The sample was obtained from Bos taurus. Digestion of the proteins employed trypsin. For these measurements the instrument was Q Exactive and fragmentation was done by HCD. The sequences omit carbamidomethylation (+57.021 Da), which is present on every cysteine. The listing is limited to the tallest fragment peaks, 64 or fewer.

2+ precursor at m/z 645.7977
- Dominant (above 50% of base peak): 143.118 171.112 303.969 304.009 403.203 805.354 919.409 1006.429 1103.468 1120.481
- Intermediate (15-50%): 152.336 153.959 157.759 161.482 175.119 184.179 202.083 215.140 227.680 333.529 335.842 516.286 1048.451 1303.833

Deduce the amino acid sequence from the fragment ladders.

The neutral mass calculated from the precursor m/z 645.7977 and charge 2+ is 1289.581 Da.

y series, reading in from the C-terminus, initial value water plus a proton (19.018):
y1 175.119: +156.101 = R
y3 403.203: +228.084 = perhaps M + P, or N + N (order unknown)
y4 516.286: +113.083 = L/I
y6 805.354: +289.068 = perhaps C(+57.02) + E (order unknown)
y7 919.409: +114.055 = N
y8 1006.429: +87.020 = S
y9 1120.481: +114.052 = N
Going from the last y ion to the whole peptide (MH+): 170.11 = perhaps A + V, or G + L/I (order unknown)

Together the steps give [170.11 Da]NSN[289.068 Da]L[228.084 Da]R, with each open stretch written as its mass. Each L may be isoleucine.

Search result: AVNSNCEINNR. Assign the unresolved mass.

170.11 Da is AV, whose residues add up to 170.106.
289.068 Da is C[Carbamidomethyl]E, whose residues add up to 289.073.
228.084 Da is NN, whose residues add up to 228.086.
Its calculated mass is 1289.578 Da, and the precursor gives 1289.581.

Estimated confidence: firm, 99%
What each peak is:
- 175.119: y1 +R
- 403.203: y3 +NN
- 516.286: y4 +I
- 805.354: y6 +CE
- 919.409: y7 +N
- 1006.429: y8 +S
- 1120.481: y9 +N
- 171.112: b2 +AV
- 1103.468: y9-NH3
- 143.118: a2
- 202.083: internal NS